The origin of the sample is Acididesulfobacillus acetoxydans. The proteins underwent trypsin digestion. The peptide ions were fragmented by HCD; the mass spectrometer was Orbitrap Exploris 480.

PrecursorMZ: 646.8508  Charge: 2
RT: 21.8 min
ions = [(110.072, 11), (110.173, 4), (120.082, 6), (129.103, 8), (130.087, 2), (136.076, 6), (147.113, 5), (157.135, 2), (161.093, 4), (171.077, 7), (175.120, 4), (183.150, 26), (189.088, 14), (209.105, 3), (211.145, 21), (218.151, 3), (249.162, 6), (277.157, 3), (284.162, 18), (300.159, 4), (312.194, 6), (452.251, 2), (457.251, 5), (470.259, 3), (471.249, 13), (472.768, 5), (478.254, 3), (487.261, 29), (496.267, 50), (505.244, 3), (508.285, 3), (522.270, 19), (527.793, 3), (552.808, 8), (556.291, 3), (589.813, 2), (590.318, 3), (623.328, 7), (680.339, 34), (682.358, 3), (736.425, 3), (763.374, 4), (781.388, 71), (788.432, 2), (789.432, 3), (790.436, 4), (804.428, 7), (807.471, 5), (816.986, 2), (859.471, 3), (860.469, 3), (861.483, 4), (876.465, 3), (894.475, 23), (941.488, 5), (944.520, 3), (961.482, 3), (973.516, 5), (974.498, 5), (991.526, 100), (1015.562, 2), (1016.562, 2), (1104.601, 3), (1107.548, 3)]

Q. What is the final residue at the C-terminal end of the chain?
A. That is arginine (R).

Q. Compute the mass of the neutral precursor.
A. 1291.687 Da, found by subtracting 1.00728 from the m/z and multiplying the difference by 2.

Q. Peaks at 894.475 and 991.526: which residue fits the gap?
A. With a residue mass of 97.053, proline (P) matches the gap of 97.051.

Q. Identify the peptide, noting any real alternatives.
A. TSLPLTGTPYSR
Match probability: 0.99

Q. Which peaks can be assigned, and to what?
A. immonium Y 136.08 | a2 161.09 | b2-H2O 171.08 | y1 175.12 | LP-CO internal 183.15 | b2 189.09 | LP internal 211.15 | b3-H2O 284.16 | PLT internal 312.19 | y9-H2O++ 487.26 | y9++ 496.27 | y4-NH3 505.24 | y4 522.27 | y10++ 552.81 | y6 680.34 | y7-H2O 763.37 | y7 781.39 | y8-H2O 876.47 | y8 894.48 | y9-H2O 973.52 | y9-NH3 974.50 | y9 991.53 | y10 1104.60
Another precursor seems to contribute: IYAHAIYELAK (2+), giving y1 147.11 | y2 218.15 | b2 277.16 | b5 556.29 | y6 736.43 | y7 807.47 | y8 944.52 | b8 961.48 | y9 1015.56